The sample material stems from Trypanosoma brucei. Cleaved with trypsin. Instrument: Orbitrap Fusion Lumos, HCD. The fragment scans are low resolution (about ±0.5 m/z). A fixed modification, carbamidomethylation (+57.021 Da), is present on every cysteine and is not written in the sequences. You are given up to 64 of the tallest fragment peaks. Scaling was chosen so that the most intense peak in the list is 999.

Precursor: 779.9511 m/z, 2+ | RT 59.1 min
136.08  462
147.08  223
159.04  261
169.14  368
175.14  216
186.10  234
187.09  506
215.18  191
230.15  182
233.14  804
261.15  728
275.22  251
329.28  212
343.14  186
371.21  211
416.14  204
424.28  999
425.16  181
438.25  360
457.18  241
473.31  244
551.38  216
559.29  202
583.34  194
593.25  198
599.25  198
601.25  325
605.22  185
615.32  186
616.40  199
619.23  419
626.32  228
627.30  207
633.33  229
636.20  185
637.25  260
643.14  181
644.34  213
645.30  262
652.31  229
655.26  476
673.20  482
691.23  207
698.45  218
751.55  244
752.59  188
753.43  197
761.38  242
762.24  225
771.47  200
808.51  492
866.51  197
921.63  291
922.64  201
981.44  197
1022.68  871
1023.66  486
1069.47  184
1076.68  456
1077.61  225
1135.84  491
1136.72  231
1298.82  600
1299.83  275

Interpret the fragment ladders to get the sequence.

Precursor (2+) at m/z 779.9511: neutral mass 1557.888 Da.

y ladder, read from the C-terminal end, beginning with water plus a proton (19.018):
y1 147.08: +128.06 = K/Q
y2 275.22: +128.14 = K/Q
y3 438.25: +163.03 = Y
y4 551.38: +113.13 = L/I
y6 751.55: +200.17 = tentatively A + E, or L/I + S, or T + V, order unknown
y7 808.51: +56.96 = G
y8 921.63: +113.12 = L/I
y9 1022.68: +101.05 = T
y10 1135.84: +113.16 = L/I
y11 1298.82: +162.98 = Y
From the end of the y ladder to the whole peptide (MH+): 260.07 = tentatively E + M, or F + L/I, or L/I + M(+15.99), or P + Y, order unknown

With a proton (1.007) as the starting point, the b ladder from the N-terminus reads:
b2 261.15: +260.14 = tentatively E + M, or F + L/I, or L/I + M(+15.99), or P + Y, order unknown
b3 424.28: +163.13 = Y

Result: {260.14}YLTLG{200.17}LY(K/Q)(K/Q), incomplete where a mass is shown. L stands for leucine or isoleucine, which have the same mass.

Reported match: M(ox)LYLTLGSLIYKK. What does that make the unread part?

260.14 = M(ox)L (calculated 260.119)
200.17 = SL (calculated 200.116)
Total: 1557.884 Da calculated, 1557.888 Da from the precursor.

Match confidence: 99%
Assignments:
136.08	imm. Y
147.08	y1+
233.14	a2+
261.15	b2+
275.22	y2+
424.28	b3+
425.16	b3+ iso1
438.25	y3+
551.38	y4+
751.55	y6+
808.51	y7+
921.63	y8+
922.64	y8+ iso1
1022.68	y9+
1023.66	y9+ iso1
1135.84	y10+
1136.72	y10+ iso1
1298.82	y11+
1299.83	y11+ iso1